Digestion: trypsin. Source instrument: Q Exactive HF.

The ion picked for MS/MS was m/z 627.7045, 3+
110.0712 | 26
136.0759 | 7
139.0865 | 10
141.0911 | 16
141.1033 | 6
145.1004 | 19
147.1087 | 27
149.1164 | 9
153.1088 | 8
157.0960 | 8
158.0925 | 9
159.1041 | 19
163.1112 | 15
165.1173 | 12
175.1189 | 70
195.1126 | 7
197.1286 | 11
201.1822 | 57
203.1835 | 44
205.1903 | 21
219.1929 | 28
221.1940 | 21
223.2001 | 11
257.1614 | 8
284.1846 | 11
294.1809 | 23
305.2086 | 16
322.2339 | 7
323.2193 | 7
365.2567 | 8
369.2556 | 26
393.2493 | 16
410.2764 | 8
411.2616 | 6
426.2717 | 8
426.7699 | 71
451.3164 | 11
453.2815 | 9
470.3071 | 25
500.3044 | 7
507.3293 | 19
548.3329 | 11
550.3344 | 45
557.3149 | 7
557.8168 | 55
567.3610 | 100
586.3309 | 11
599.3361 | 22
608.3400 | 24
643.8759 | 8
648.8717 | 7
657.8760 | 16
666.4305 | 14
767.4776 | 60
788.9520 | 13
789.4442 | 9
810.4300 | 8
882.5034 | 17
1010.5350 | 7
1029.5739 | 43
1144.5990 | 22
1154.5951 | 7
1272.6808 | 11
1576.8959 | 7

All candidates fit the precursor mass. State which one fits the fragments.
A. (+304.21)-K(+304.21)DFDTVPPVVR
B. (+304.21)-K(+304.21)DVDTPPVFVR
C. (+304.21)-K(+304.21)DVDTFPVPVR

A, sequence (+304.21)-K(+304.21)DFDTVPPVVR.

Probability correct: 99%
Peak labels: 158.0925: y1-NH3 | 175.1189: y1 | 195.1126: internal PP | 197.1286: internal VP | 257.1614: y2-NH3 | 284.1846: y5^2 | 294.1809: internal VPP | 369.2556: b1^2 | 393.2493: internal VPPV | 426.7699: b2^2 | 453.2815: y4-NH3 | 470.3071: y4 | 500.3044: b3^2 | 550.3344: y5-NH3 | 557.8168: b4^2 | 567.3610: y5 | 599.3361: b5-H2O^2 | 608.3400: b5^2 | 648.8717: b6-H2O^2 | 657.8760: b6^2 | 666.4305: y6 | 767.4776: y7 | 882.5034: y8 | 1029.5739: y9 | 1144.5990: y10